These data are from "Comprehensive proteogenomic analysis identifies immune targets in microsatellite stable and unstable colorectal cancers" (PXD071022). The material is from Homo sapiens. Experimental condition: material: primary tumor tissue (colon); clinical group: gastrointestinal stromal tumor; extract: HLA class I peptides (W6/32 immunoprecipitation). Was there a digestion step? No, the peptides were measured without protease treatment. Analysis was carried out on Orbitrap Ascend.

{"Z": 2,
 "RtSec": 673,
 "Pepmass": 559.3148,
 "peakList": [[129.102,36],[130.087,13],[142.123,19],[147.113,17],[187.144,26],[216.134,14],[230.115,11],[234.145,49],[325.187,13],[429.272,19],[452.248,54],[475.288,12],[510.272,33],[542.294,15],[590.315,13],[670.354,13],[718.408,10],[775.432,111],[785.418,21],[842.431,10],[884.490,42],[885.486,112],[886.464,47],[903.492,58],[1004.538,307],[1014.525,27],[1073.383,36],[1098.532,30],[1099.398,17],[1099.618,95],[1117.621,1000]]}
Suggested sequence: ITQGKDAAVSK (99%)
Formula: C47H84N14O17
Calculated monoisotopic mass: 1116.6139 Da
Precursor error: +1.0 ppm
Intensity explained: 86%
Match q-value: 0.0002
Protein: Protein PML (PML, P29590)
Residues: 390-400
Order not fixed by the main ion series: none
Annotation: 129.102: y1-H2O; 130.087: y1-NH3; 147.113: y1; 187.144: a2; 216.134: y2-H2O; 230.115: int TQ; 234.145: y2; 325.187: b3-H2O; 452.248: y9(2+); 475.288: y5; 590.315: y6; 718.408: y7; 775.432: y8; 785.418: b8; 884.490: b9; 885.486: y9-H2O; 886.464: y9-NH3; 903.492: y9; 1004.538: y10; 1117.621: prec